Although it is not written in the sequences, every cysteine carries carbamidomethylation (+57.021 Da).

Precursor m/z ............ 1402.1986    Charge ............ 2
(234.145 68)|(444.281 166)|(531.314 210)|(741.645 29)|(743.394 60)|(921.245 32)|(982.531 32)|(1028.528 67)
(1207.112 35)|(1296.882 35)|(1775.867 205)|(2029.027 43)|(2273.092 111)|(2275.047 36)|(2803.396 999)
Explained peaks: 234.145 -> y2, 444.281 -> y4, 531.314 -> y5, 743.394 -> y7, 1028.528 -> y10, 1775.867 -> b15, 2273.092 -> b20, 2803.396 -> precursor
Sequences that fit:
  VAMLMLEDTRIELMEPTSPDSPISK (prob. 0.60)
Observed mass: 2802.383 Da

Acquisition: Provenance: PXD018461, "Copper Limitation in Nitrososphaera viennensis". Sample species: Nitrososphaera viennensis EN76. Conditions of this sample: strain: EN76; material: cells; treatment: copper limitation (TETA chelator); time: 13 days; extract: TRIzol protein extract. Enzyme used for proteolysis: trypsin. The mass spectrometer used for acquisition was Q Exactive Plus. Fragments with a clear isotope pattern were recalculated as singly charged ions.